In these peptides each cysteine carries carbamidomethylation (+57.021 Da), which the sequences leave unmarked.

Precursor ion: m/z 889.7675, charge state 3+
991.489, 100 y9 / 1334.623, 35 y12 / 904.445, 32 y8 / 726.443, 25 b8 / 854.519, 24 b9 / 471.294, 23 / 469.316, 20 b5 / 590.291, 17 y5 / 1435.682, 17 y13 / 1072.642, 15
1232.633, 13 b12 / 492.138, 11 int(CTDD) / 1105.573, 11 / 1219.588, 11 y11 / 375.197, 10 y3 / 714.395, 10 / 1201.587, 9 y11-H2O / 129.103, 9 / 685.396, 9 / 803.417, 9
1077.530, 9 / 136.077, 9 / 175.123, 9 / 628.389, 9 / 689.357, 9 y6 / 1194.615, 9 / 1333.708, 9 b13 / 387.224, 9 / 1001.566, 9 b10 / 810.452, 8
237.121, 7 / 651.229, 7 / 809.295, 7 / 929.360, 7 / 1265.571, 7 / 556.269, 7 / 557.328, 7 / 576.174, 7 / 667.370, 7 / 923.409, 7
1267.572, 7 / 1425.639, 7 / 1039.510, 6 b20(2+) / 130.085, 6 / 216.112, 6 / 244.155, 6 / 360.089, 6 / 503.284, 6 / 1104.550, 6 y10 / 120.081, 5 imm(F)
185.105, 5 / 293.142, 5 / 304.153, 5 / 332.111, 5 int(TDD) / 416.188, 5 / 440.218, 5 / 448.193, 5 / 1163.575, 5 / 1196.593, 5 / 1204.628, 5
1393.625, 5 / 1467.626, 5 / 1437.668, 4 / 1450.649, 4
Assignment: KAVAVSAVQFACTDDISTNVNTAER (99%)
Mods: only the fixed ones
Calculated mass: 2666.2970 Da
Mass error: -6.1 ppm
Bond coverage: 13 of 24
Protein match: N-carbamoylputrescine amidase (E5676_scaffold455G002620, A0A5D3E4I8)
Residues: 6-30
Neutral mass: 2666.281 Da
Order taken from the database: K1-V5, S6-V8, A11-C12, T18-N19, N21-T22, A23-R25

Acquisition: Species sampled: Cucumis melo var. momordica. The study characterises the proteome of extracellular vesicles isolated from melon phloem sap and asks how it changes in response to aphid infestation. Vesicle samples from aphid-infested and non-infested plants were analysed; each run holds two pooled samples, with two runs per condition. Phloem sap EVs purified, processed by automated SP3 on carboxylate magnetic beads, trypsin digested; nanoLC C18 60 min gradient on TripleTOF 6600plus, data-dependent acquisition. Experimental condition: material: phloem sap extracellular vesicles. The proteins had been digested by trypsin. Note that the instrument was TripleTOF 5600.